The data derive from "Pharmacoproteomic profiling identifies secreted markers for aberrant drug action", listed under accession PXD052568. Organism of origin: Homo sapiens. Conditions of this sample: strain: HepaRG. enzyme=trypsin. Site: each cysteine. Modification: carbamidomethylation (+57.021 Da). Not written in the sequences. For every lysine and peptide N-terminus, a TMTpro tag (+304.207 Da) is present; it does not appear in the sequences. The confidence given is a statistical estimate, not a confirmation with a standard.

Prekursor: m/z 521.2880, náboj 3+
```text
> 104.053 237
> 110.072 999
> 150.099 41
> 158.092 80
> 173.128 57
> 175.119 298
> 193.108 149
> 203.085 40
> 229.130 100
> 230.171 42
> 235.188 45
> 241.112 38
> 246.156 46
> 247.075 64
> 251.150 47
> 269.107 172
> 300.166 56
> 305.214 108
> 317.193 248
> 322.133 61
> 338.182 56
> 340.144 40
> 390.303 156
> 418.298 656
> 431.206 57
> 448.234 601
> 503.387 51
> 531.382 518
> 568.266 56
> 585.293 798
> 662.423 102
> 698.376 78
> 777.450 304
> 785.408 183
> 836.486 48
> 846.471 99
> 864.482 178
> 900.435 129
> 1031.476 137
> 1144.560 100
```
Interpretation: LIMDSLHMAAR (confident)
Mods: only the fixed ones
Molecular formula: C61[13C]7H117N17[15N]2O18S2
Mass error: -1.2 ppm
Backbone bonds with an ion: 10 of 10
Organism: Homo sapiens
Interpreted peaks:
- 104.05: imm M
- 110.07: imm H
- 158.09: y1-NH3
- 175.12: y1
- 203.09: int(MA)
- 229.13: y2-NH3
- 241.11: int(HM-CO)
- 246.16: y2
- 247.08: int(MD)
- 251.15: int(LH)
- 269.11: int(HM)
- 300.17: y3-NH3
- 305.21: whole tag
- 317.19: y3
- 338.18: int(SLH)
- 340.14: int(HMA)
- 390.30: a1
- 418.30: b1
- 431.21: y4-NH3
- 448.23: y4
- 503.39: a2
- 531.38: b2
- 568.27: y5-NH3
- 585.29: y5
- 662.42: b3
- 698.38: y6
- 777.45: b4
- 785.41: y7
- 836.49: a5
- 846.47: b5-H2O
- 864.48: b5
- 900.44: y8
- 1031.48: y9
- 1144.56: y10